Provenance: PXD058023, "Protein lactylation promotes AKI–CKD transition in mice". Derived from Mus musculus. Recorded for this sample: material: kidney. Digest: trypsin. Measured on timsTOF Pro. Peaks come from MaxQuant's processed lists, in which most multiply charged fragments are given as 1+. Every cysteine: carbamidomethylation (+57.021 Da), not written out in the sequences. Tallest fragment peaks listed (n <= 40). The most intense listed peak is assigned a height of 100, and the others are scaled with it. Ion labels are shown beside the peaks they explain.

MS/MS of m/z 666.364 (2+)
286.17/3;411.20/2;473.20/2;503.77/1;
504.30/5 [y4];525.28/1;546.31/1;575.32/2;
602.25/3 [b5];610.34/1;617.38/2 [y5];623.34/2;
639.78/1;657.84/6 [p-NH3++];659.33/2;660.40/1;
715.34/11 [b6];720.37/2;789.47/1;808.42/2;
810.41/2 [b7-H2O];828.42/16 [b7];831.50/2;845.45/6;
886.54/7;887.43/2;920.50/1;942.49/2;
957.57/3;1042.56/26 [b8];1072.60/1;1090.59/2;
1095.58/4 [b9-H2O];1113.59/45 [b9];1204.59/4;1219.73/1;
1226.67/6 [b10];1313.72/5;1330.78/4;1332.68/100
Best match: EHTAYLIK(+86.04)ALS
Match probability: 90%
Alternatives: none
Molecular formula: C61H98N14O19; Monoisotopic mass: 1330.7133 Da; Share of listed intensity explained: 43%; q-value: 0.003; Protein: Cytochrome b-c1 complex subunit 1, mitochondrial (Uqcrc1, Q9CZ13); Location: 127-137; Taxon: Mus musculus